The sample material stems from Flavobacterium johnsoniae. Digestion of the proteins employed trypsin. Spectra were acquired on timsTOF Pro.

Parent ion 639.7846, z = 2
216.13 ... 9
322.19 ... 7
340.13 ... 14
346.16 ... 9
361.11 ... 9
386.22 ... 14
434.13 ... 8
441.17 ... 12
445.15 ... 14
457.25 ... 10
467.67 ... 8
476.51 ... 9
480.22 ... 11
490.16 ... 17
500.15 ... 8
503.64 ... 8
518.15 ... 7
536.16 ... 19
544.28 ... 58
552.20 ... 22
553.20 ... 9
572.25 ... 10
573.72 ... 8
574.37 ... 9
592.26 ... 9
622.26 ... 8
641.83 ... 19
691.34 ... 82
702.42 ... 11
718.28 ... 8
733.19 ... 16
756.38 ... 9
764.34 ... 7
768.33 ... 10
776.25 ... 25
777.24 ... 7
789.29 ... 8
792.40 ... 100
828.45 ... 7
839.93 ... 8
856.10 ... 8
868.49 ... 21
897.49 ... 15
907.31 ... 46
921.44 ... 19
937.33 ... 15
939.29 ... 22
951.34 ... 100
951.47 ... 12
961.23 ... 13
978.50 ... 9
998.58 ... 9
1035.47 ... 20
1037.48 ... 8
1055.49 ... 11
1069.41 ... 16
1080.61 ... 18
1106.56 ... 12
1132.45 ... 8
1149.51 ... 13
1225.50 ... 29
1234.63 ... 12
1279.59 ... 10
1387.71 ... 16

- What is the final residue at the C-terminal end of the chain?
  Lysine [K].

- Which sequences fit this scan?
  ENNETFSYFK (very strong, 99%)

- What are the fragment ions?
  y3 = 457.25 | y4 = 544.28 | y5 = 691.34 | y6 = 792.40 | y7 = 921.44 | y8 = 1035.47 | y9 = 1149.51 | b9 = 1132.45 | b3-H2O = 340.13 | b6-NH3 = 718.28